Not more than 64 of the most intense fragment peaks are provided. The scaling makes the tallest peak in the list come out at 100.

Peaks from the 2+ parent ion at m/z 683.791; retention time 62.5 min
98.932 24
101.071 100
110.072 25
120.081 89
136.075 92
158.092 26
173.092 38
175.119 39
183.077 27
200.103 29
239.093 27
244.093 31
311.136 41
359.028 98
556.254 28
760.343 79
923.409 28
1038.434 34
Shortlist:
- EAQDYGFMYSR - 0.99
Modified residues: none
Bond coverage: 5 of 10
Precursor neutral mass: 1365.567 Da
Order not shown by the fragments: E1-Q3, G6-F7, M8-S10
Fragment assignments:
98.932 24 unassigned
101.071 100 immonium Q
110.072 25 unassigned
120.081 89 immonium F
136.075 92 immonium Y
158.092 26 y1-NH3
173.092 38 a2
175.119 39 y1
183.077 27 b2-H2O
200.103 29 int. AQ
239.093 27 unassigned
244.093 31 int. QD
311.136 41 b3-H2O
359.028 98 unassigned
556.254 28 y4
760.343 79 y6
923.409 28 y7
1038.434 34 y8

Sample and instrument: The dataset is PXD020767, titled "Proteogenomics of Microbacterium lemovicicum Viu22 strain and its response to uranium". The sample was obtained from Microbacterium sp. LEw-1055. Conditions of this sample: strain: Viu22. The proteins had been digested by trypsin. Instrument: Q Exactive HF.